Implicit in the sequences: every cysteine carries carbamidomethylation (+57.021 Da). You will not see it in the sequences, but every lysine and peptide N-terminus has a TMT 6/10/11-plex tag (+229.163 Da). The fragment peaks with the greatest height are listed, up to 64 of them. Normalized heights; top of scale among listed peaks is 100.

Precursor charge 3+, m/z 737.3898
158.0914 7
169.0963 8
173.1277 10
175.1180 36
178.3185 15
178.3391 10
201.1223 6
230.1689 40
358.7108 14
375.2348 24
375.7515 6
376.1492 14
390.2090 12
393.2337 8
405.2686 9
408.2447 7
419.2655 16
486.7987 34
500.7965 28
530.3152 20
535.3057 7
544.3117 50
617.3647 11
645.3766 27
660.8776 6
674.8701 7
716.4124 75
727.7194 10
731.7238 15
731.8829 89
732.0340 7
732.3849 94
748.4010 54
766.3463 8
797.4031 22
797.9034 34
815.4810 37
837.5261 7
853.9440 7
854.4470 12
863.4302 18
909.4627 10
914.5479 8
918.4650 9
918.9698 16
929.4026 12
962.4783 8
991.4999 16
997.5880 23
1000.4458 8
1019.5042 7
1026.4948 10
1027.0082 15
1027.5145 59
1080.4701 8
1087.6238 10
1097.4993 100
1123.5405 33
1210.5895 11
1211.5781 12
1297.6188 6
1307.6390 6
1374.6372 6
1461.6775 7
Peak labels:
175.1180  y1+
375.2348  y3+
617.3647  y5+
748.4010  y6+
863.4302  y7+
1026.4948  y8+
1123.5405  y9+
1210.5895  y10+
909.4627  y13++
393.2337  b1+
375.7515  b2++
837.5261  b3+
419.2655  b3++
500.7965  b4++
1087.6238  b5+
544.3117  b5++
731.8829  b8++
797.4031  b9++
853.9440  b10++
918.4650  b11++
158.0914  y1-NH3+
535.3057  b5-H2O++
731.7238  p-NH3+++
376.1492  int PYD
230.1689  cleaved tag
732.3849  b8++ 13C
797.9034  b9++ 13C
854.4470  b10++ 13C
918.9698  b11++ 13C
Top hit: YKSYSPYDMLESIR (99%)
PTMs: only the fixed ones
Molecular formula: C95[13C]8H158N20[15N]2O29S
Monoisotopic mass: 2209.1495 Da
Precursor error: -0.9 ppm
Intensity explained: 53%
Bond coverage: 12 of 13
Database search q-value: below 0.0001
Neutral mass: 2209.148 Da
Stretches of unproven order: S12-I13
Probable co-eluting peptide: TVTNAVVTVPAYFNDSQR, 3+, precursor 737.72. Ions: y3+ 390.2090, b4+ 645.3766, b5+ 716.4124, y6+ 766.3463, b6+ 815.4810, b7+ 914.5479, y8+ 1000.4458, y9+ 1097.4993, y11+ 1297.6188

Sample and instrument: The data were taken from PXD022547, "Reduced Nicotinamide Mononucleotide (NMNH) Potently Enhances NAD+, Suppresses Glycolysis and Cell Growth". Source organism: Homo sapiens. Experimental condition: material: cultured cells. The protein sample was treated with trypsin for digestion. Fragment spectra were generated by HCD and measured on Orbitrap Fusion Lumos.